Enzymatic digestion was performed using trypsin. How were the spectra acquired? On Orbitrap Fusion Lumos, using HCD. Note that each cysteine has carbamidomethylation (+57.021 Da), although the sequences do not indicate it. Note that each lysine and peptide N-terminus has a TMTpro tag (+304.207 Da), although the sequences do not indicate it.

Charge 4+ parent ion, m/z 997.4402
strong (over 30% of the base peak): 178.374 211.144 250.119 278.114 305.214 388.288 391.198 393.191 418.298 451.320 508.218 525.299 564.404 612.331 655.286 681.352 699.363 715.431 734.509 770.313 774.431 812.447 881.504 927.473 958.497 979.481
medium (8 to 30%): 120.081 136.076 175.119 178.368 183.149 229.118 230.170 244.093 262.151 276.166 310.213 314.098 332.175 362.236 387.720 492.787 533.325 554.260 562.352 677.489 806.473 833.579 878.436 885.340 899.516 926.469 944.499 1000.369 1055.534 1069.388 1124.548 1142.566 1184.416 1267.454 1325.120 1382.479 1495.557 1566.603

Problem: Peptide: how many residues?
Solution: 29 residues long.

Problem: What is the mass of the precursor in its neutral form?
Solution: The m/z less the proton mass (1.00728), all multiplied by 4, is 3985.732 Da.

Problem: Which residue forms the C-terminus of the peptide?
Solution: Arginine, symbol R.

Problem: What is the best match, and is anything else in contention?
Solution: GYSSLDQSPDEKPLVALDT(ph)DS(ph)DDDFDMSR
Confidence: 0.95

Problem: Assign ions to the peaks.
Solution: immonium F (120.081), immonium Y (136.076), y1 (175.119), y2 (262.151), whole tag (305.214), internal PLV (310.213), b1 (362.236), y3 (393.191), y4 (508.218), b2 (525.299), b3 (612.331), y5 (655.286), b4-H2O (681.352), b4 (699.363), y6 (770.313), internal PDEK (774.431), b5 (812.447), y7 (885.340), b6 (927.473), b12^2 (958.497), y8 (1000.369), b7 (1055.534), y9-H3PO4 (1069.388), b8-H2O (1124.548), b8 (1142.566), y10-H3PO4 (1184.416)

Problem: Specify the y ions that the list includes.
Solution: y1, y2, y3, y4, y5, y6, y7 and y8.

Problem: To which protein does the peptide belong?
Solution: Protein FAM219A (Fam219a, Q9D772), residues 67 to 95.

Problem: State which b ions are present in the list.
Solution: b1, b2, b3, b4, b5, b6, b7, b8 and b12.

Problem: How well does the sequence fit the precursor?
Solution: Taking 997.4410 as the calculated m/z, the error equals -0.8 ppm.